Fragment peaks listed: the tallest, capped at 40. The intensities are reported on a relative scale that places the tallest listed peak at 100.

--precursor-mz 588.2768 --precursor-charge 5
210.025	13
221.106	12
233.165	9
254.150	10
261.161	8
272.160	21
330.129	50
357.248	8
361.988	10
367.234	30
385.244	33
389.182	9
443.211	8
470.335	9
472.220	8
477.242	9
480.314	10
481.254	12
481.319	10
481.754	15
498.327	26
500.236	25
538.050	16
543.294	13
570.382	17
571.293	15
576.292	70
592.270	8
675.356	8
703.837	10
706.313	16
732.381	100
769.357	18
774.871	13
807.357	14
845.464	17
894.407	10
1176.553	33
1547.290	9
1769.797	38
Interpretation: KLHDELTGHM[Oxidation]LDMYSVMLTNDNTSR - 0.80 / KLHDELTGHMLDM[Oxidation]YSVMLTNDNTSR - 0.05
Localization is not certain.
Precursor neutral mass: 2936.348 Da
Interpreted peaks under the best match: b15-H2O (1769.797), b13++ (769.357), y6 (706.313), y7 (807.357), b15++ (894.407), b12++ (703.837), y4 (477.242), y5 (592.270)

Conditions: Enzyme: trypsin. Instrument | Q Exactive Plus.